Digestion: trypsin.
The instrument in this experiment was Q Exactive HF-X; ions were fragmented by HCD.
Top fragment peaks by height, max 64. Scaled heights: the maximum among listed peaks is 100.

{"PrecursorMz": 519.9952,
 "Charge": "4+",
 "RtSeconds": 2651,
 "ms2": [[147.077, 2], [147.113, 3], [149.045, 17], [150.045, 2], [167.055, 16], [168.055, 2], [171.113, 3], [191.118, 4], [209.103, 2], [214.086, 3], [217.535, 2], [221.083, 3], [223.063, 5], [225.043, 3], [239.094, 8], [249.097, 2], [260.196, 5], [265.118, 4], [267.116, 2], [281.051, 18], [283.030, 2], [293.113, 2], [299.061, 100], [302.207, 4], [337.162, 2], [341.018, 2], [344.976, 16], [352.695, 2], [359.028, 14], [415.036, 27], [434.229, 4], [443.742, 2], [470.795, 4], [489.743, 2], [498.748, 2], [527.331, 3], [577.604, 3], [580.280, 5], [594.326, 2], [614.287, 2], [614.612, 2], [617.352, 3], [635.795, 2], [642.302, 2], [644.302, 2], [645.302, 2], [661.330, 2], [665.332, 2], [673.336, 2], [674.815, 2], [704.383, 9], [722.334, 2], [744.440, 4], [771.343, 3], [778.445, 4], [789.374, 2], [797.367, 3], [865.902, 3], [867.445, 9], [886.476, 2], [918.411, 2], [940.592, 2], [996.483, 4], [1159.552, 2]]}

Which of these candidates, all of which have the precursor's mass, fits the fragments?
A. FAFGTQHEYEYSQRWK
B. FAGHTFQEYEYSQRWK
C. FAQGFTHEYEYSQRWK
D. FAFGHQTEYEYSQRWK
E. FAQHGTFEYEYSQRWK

FAQHGTFEYEYSQRWK (E). A count of matched b and y ions gives 12 for A, 12 for B, 14 for C, 12 for D and 16 for E.

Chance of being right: 99%
Fragment matches: 147.113 [y1], 191.118 [a2], 352.695 [y5(2+)], 434.229 [y6(2+)], 489.743 [y7-H2O(2+)], 498.748 [y7(2+)], 577.604 [y13(3+)], 580.280 [y8(2+)], 617.352 [y4], 635.795 [y9-H2O(2+)], 642.302 [b6], 704.383 [y5], 789.374 [b7], 797.367 [y12(2+)], 865.902 [y13(2+)], 867.445 [y6], 918.411 [b8], 996.483 [y7], 1159.552 [y8]